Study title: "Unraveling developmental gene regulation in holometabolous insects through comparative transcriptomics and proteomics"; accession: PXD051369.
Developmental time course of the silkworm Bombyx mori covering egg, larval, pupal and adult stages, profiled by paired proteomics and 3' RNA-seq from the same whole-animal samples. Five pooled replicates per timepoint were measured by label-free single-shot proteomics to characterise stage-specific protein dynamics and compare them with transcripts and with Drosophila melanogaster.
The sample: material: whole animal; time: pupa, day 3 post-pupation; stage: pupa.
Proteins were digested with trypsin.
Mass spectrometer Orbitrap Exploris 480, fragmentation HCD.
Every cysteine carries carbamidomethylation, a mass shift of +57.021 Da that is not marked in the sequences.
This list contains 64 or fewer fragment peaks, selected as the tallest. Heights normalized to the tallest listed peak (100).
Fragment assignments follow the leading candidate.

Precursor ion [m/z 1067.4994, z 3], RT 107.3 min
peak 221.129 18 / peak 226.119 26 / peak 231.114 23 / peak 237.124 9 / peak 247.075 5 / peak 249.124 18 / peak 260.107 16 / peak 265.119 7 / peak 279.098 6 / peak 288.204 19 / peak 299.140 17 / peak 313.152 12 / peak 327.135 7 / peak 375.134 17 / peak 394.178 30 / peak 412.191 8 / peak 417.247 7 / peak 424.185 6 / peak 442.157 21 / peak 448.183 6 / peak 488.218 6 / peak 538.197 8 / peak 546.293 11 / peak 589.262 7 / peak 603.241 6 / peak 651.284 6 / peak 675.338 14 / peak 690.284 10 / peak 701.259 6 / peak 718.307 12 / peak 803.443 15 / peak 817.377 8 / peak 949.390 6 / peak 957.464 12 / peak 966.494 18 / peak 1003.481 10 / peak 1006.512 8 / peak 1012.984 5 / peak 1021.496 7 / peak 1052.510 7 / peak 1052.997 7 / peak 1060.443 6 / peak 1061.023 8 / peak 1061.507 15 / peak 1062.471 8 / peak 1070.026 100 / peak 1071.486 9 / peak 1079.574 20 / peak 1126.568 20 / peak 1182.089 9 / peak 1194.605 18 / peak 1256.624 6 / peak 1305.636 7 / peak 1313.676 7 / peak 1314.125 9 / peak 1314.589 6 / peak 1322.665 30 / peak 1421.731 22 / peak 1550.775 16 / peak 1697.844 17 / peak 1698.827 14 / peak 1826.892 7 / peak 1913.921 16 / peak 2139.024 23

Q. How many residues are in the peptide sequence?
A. 25 amino acid residues.

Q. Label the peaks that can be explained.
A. 288.204: y2+ +IR, 417.247: y3+ +E, 546.293: y4+ +E, 675.338: y5+ +E, 966.494: y7+ +YK, 1079.574: y8+ +L, 1194.605: y9+ +D, 1322.665: y10+ +Q, 1421.731: y11+ +V, 1550.775: y12+ +E, 1697.844: y13+ +F, 1826.892: y14+ +E, 1913.921: y15+ +S, 957.464: y15++, 1021.496: y16++ +Q, 2139.024: y17+ +P, 1070.026: y17++, 1126.568: y18++ +L, 249.124: b2+ +FT, 412.191: b3+ +Y, 690.284: b5+ +YD, 949.390: b7+ +MQ, 1062.471: b8+ +L, 1305.636: y10-NH3+, 1012.984: y16-NH3++, 1061.023: y17-H2O++, 1182.089: y19-NH3++, 231.114: b2-H2O+, 394.178: b3-H2O+, 221.129: a2+, 1061.507: precursor-H2O+++, 226.119: PQ internal, 237.124: TY-CO internal, 247.075: DM internal, 260.107: MQ internal, 265.119: TY internal, 279.098: YD internal, 299.140: YY-CO internal, 313.152: PQS internal, 327.135: YY internal, 375.134: DMQ internal, 488.218: DMQL internal, 538.197: YDMQ internal, 589.262: PQSEF internal, 718.307: PQSEFE internal

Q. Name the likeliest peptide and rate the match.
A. FTYYDMQLPQSEFEVQDLYKEEEIR - confident

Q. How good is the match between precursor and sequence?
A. +2.1 ppm, based on a calculated m/z of 1067.4971.

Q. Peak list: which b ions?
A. b2, b3, b5, b7 and b8.

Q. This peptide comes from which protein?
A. Alpha-galactosidase (692881, Q2F5Z9), residues 358 to 382.